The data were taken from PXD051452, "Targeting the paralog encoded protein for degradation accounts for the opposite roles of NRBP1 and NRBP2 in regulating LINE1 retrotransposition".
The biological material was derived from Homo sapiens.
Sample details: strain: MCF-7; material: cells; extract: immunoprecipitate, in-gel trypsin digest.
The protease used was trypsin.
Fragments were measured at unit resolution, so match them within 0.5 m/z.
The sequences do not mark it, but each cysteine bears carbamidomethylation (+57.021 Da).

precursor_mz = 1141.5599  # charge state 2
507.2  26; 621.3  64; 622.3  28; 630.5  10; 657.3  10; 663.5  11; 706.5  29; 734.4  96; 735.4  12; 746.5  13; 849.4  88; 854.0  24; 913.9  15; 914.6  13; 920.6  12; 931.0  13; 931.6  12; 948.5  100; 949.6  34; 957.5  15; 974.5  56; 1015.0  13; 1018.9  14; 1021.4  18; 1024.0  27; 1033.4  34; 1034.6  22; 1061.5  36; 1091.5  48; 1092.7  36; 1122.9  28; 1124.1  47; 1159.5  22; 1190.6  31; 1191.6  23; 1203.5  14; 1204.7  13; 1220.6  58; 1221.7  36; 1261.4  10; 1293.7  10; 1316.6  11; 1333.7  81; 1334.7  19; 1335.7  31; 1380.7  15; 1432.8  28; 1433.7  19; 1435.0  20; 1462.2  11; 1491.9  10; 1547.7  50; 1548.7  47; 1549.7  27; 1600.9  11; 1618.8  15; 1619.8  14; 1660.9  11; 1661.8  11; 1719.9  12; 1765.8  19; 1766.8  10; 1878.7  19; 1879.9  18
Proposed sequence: [+42.0106]-QDGMFDLVANGGASLTLVFER
How sure: tentative
Precursor neutral mass: 2281.105 Da
Labelled peaks: {"621.3": "b5+", "622.3": "b5+ isotope", "663.5": "y5+", "746.5": "y6-H2O+", "849.4": "b7+", "920.6": "a8+", "931.6": "b8-NH3+", "948.5": "b8+", "949.6": "b8+ isotope", "1092.7": "y10+", "1190.6": "b11+", "1191.6": "b11+ isotope", "1334.7": "y13+", "1619.8": "b16+"}